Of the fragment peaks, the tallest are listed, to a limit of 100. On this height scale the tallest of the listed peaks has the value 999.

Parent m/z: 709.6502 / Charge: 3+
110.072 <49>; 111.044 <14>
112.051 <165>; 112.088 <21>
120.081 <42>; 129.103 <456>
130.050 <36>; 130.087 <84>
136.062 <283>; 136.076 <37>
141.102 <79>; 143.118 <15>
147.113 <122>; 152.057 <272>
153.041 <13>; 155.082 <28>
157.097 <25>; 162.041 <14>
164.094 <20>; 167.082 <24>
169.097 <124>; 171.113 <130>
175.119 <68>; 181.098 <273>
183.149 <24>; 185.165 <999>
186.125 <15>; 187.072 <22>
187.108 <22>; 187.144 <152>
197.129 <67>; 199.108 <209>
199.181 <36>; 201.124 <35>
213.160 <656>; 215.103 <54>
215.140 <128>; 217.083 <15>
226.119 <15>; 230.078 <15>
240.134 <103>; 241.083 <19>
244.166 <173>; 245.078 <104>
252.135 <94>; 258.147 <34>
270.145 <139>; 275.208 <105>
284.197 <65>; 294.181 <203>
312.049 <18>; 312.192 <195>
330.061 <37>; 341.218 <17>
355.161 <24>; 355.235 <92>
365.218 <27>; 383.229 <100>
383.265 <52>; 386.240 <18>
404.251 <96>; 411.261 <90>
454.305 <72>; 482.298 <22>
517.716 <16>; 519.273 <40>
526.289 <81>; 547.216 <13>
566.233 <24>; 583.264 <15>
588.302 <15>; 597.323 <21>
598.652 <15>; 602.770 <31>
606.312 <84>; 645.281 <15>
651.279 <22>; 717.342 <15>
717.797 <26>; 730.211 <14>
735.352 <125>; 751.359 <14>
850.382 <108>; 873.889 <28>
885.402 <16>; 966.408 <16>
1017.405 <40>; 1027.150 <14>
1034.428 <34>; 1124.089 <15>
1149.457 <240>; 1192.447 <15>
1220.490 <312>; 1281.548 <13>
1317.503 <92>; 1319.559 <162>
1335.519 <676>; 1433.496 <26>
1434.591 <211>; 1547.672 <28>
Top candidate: IVAPTLVDADS(+79.97)DDESDEKK, almost certain
Modifications: phosphorylation on S11; Formula: C85H140N21O40P; Theoretical neutral mass: 2125.9304 Da; Share of listed intensity explained: 76%; Bond coverage: 11 of 18; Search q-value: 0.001; From protein: Proline-rich protein PRCC (A0A913Y389); Species: Exaiptasia diaphana; Measured neutral mass: 2125.929 Da
Assignments: 147.113 (y1) | 275.208 (y2) | 404.251 (y3) | 519.273 (y4) | 606.312 (y5) | 735.352 (y6) | 850.382 (y7) | 1433.496 (y12) | 213.160 (b2) | 284.197 (b3) | 482.298 (b5) | 129.103 (y1-H2O) | 130.087 (y1-NH3) | 386.240 (y3-H2O) | 588.302 (y5-H2O) | 717.342 (y6-H2O) | 1034.428 (y9-H3PO4) | 517.716 (y9-H3PO4^2) | 1149.457 (y10-H3PO4) | 1220.490 (y11-H3PO4) | 1335.519 (y12-H3PO4) | 1434.591 (y13-H3PO4) | 717.797 (y13-H3PO4^2) | 1547.672 (y14-H3PO4) | 185.165 (a2) | 454.305 (a5) | 141.102 (internal AP-CO) | 143.118 (internal VA-CO) | 169.097 (internal AP) | 171.113 (internal VA) | 181.098 (internal PT-H2O) | 187.072 (internal DA) | 187.108 (internal VD-CO) | 187.144 (internal TL-CO) | 197.129 (internal TL-H2O) | 199.108 (internal PT) | 215.103 (internal VD) | 215.140 (internal TL) | 217.083 (internal ES) | 240.134 (internal EK-H2O) | 245.078 (internal DE) | 252.135 (internal APT-H2O) | 258.147 (internal EK) | 270.145 (internal APT) | 294.181 (internal PTL-H2O) | 312.192 (internal PTL) | 383.229 (internal APTL) | 411.261 (internal PTLV) | 526.289 (internal PTLVD) | 597.323 (internal PTLVDA)

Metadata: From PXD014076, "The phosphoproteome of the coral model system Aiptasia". The sample was prepared from Exaiptasia diaphana. Sample conditions: material: whole anemones; extract: TiO2 phosphopeptide enrichment after high pH fractionation. Digested with trypsin. These are deconvoluted peaks, so an ion of higher charge, the precursor included, can appear at its 1+ m/z.